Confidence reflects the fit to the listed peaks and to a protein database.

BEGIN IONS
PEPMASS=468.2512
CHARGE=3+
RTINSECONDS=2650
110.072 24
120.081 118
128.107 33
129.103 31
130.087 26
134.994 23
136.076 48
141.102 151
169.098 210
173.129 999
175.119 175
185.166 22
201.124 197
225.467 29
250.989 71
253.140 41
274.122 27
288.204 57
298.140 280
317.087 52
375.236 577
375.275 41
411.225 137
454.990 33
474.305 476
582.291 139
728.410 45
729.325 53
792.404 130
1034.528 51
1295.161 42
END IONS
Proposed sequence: SLPAELGNM[+15.9949]VSLR (high, 99%)
Modified residues: oxidation on M9 | Elemental formula: C59H103N17O20S | Precursor error: +2.3 ppm | Explained intensity: 84% | Cleavages seen: 7 of 12 | Measured neutral mass: 1401.732 Da | Residues the ladder does not order: S1-L2, P3-A4, E5-L6, G7-M9
What each peak is:
175.119: y1+
288.204: y2+
375.236: y3+
474.305: y4+
792.404: y7+
1034.528: y9+
201.124: b2+
728.410: y7-CH4SO+
173.129: a2+
141.102: int(PA-CO)
169.098: int(PA)
298.140: int(PAE)
411.225: int(LPAE)
582.291: int(PAELGN)

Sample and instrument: The origin of the sample is Homo sapiens. Proteins were subjected to digestion with trypsin. How were the ions fragmented? By HCD.